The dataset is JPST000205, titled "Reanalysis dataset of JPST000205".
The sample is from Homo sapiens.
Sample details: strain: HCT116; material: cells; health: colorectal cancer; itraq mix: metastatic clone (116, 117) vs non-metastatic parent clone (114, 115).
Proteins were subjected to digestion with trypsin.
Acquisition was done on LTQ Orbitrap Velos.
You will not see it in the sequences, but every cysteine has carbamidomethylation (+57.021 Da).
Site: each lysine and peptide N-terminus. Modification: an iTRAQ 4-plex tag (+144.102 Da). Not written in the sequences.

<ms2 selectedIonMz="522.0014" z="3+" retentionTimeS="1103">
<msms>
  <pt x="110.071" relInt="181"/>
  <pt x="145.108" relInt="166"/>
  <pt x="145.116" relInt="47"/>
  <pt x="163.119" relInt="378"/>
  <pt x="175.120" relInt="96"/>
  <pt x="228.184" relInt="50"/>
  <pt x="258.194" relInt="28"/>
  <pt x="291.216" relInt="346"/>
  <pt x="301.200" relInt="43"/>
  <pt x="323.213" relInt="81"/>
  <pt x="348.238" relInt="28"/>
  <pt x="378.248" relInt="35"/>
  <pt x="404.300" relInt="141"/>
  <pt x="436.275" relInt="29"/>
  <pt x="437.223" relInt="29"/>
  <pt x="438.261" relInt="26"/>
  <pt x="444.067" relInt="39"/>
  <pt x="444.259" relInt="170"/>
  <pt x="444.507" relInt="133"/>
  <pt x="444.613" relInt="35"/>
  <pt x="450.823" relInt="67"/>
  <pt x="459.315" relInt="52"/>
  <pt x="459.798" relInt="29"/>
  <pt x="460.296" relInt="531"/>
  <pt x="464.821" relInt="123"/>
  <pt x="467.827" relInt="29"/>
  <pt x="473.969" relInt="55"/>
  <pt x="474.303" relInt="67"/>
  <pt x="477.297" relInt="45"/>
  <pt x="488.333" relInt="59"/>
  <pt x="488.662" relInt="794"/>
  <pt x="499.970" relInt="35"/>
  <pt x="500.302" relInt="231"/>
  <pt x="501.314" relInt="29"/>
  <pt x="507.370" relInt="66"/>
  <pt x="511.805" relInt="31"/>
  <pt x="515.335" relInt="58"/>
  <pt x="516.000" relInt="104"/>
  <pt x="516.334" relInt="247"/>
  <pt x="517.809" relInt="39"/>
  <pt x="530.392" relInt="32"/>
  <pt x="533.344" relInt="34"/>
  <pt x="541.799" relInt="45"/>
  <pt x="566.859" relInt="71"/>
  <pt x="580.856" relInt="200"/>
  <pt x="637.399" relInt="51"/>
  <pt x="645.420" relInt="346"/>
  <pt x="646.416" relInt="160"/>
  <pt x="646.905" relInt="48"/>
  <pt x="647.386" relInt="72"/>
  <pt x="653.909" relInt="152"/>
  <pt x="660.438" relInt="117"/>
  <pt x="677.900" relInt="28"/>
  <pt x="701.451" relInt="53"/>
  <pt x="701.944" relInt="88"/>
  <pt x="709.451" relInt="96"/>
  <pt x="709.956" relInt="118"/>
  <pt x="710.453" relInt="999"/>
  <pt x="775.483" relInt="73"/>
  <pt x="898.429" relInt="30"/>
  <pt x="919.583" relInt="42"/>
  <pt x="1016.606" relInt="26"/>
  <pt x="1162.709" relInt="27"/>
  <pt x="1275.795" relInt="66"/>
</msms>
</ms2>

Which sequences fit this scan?
1. IKDKNELK | almost certain, 99%

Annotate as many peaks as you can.
258.194: b1
291.216: y1
323.213: b3 2+
404.300: y2
436.275: y7 3+
459.315: b4 2+
460.296: y5 2+
515.335: y3-H2O
516.000: prec-H2O 3+
516.334: b5 2+
517.809: y6 2+
530.392: b2
533.344: y3
580.856: b6 2+
637.399: b7 2+
645.420: b3
647.386: y4
653.909: y7 2+
919.583: y5
1016.606: y6-H2O